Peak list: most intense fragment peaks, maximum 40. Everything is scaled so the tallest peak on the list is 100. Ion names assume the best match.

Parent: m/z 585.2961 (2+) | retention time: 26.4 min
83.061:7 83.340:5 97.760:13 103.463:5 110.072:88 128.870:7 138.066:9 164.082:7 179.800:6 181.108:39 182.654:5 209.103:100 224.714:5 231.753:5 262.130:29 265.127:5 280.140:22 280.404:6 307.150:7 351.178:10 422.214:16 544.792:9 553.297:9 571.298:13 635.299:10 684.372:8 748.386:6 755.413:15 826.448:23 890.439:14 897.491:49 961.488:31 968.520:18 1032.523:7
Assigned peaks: 635.299 is y6 | 961.488 is y10 | 1032.523 is y11 | 209.103 is b2 | 280.140 is b3 | 351.178 is b4 | 422.214 is b5 | 571.298 is y6-CH4SO | 755.413 is y8-CH4SO | 826.448 is y9-CH4SO | 897.491 is y10-CH4SO | 262.130 is b3-H2O | 181.108 is a2 | 553.297 is prec-CH4SO²⁺ | 110.072 is immonium H
Top candidate: HAAAALAAM(ox)NGR
Probability correct: 99%
Modifications: oxidation on M9; Calculated monoisotopic mass: 1168.5771 Da; Precursor mass error: +0.4 ppm; Bonds covered: 6 of 11; Taxon: Homo sapiens; Precursor neutral mass: 1168.578 Da

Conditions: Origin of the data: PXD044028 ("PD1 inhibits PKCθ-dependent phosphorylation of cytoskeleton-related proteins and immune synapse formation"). Sample: Homo sapiens. Recorded for this sample: material: primary CD4 T cells; extract: anti-PKCθ immunoprecipitation. Digestion: trypsin.